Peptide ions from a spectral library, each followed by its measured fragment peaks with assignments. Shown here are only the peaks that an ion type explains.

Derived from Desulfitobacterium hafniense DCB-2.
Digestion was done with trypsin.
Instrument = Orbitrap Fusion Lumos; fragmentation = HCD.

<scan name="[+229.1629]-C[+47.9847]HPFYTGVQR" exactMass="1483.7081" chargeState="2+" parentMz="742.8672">
<mz_values>110.072 136.076 158.093 175.120 230.172 286.153 303.179 381.167 408.194 459.270 490.232 509.243 518.227 543.292 560.319 566.265 665.333 723.383 734.355 762.348 870.452 949.489 967.505 1104.564</mz_values>
<intensity_values>5 3 3 24 42 14 11 100 5 14 15 3 20 4 12 6 3 8 3 2 7 3 78 20</intensity_values>
<assignment>"imm(H)" "imm(Y)" "y1-NH3" "y1" "whole tag" "y2-NH3" "y2" "b1" "internal PFY" "y4" "a2" "internal PFYT" "b2" "y5-NH3" "y5" "internal PFYTG" "internal PFYTGV" "y6" "precursor-NH3²⁺" "b4" "y7" "y8-H2O" "y8" "y9"</assignment>
</scan>
Match probability: 0.90

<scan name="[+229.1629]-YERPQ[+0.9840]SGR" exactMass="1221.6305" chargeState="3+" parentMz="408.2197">
<mz_values>102.055 112.087 136.076 158.093 175.120 199.109 215.115 227.104 230.171 232.141 273.139 302.147 314.136 319.174 339.694 351.190 365.241 393.236 415.712 430.207 448.217 494.284 522.280 528.244 545.271 661.355 813.390</mz_values>
<intensity_values>15 35 79 42 62 15 14 22 74 32 15 13 10 64 11 17 25 48 13 19 41 21 38 14 100 34 25</intensity_values>
<assignment>"imm(E)" "imm(R-NH3)" "imm(Y)" "y1-NH3" "y1" "internal PQ[+0.9840]-CO" "y2-NH3" "internal PQ[+0.9840]" "whole tag" "y2" "y5²⁺" "y3-NH3" "internal PQ[+0.9840]S" "y3" "b3²⁺" "y6²⁺" "a1" "b1" "y7²⁺" "y4-H2O" "y4" "a2" "b2" "y5-NH3" "y5" "b3-NH3" "y7-NH3"</assignment>
</scan>
Match probability: 0.95

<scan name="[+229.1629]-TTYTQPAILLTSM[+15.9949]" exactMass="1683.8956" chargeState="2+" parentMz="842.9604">
<mz_values>166.054 189.088 253.087 282.183 432.269 595.333 678.369 696.382 796.444 824.440 964.538 992.529 1105.615</mz_values>
<intensity_values>29 11 28 11 7 20 9 16 17 100 9 51 16</intensity_values>
<assignment>"y1" "y2-CH4SO" "y2" "internal PAI" "b2" "b3" "b4-H2O" "b4" "a5" "b5" "a7" "b7" "b8"</assignment>
</scan>
Match probability: 0.99

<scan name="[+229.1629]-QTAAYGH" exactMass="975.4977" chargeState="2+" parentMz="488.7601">
<mz_values>110.072 136.077 156.078 195.089 213.100 230.172 244.131 330.236 358.232 376.164 431.285 441.269 447.202 459.280 502.323 512.307 530.318 573.360 583.345 584.329 601.355 736.425 764.419 793.445 821.441</mz_values>
<intensity_values>58 23 100 16 42 16 1 8 22 6 5 4 2 29 11 6 62 14 1 2 74 15 21 2 17</intensity_values>
<assignment>"imm(H)" "imm(Y)" "y1" "y2-H2O" "y2" "whole tag" "internal TAA" "a1" "b1" "y3" "a2" "b2-H2O" "y4" "b2" "a3" "b3-H2O" "b3" "a4" "b4-H2O" "b4-NH3" "b4" "a5" "b5" "a6" "b6"</assignment>
</scan>
Match probability: 0.99

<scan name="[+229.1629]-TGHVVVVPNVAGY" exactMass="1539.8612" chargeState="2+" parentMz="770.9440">
<mz_values>110.072 136.077 182.083 230.171 311.173 382.211 388.244 411.758 497.309 525.302 596.376 624.371 695.443 723.440 794.515 795.517 822.510 921.577</mz_values>
<intensity_values>8 9 9 14 67 10 9 25 9 100 16 71 8 76 11 11 56 35</intensity_values>
<assignment>"imm(H)" "imm(Y)" "y1" "whole tag" "internal VPN" "internal PNVA" "b2" "b6²⁺" "a3" "b3" "a4" "b4" "a5" "b5" "a6" "a6+i" "b6" "b7"</assignment>
</scan>
Match probability: 0.99

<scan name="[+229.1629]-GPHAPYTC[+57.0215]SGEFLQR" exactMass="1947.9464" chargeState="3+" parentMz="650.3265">
<mz_values>110.072 120.081 133.044 136.077 141.103 169.098 175.120 207.125 230.171 233.130 235.120 242.151 261.125 261.157 286.153 287.194 296.676 305.093 345.202 384.247 416.265 493.312 521.307 563.333 564.350 592.344 749.399 836.431 996.462 1097.510 1260.570 1357.628</mz_values>
<intensity_values>68 9 12 25 7 8 30 7 39 55 6 6 16 87 6 43 28 6 9 31 6 48 100 23 46 69 24 40 52 56 25 20</intensity_values>
<assignment>"imm(H)" "imm(F)" "imm(C(cam))" "imm(Y)" "internal AP-CO" "internal AP" "y1" "internal PH-CO" "whole tag" "internal PY-CO" "internal PH" "internal LQ" "internal PY" "b3²⁺" "y2-NH3" "b1" "b4²⁺" "internal C[+57.0215]SG" "b5²⁺" "b2" "y3" "a3" "b3" "y4" "a4" "b4" "y6" "y7" "y8" "y9" "y10" "y11"</assignment>
</scan>
Match probability: 0.99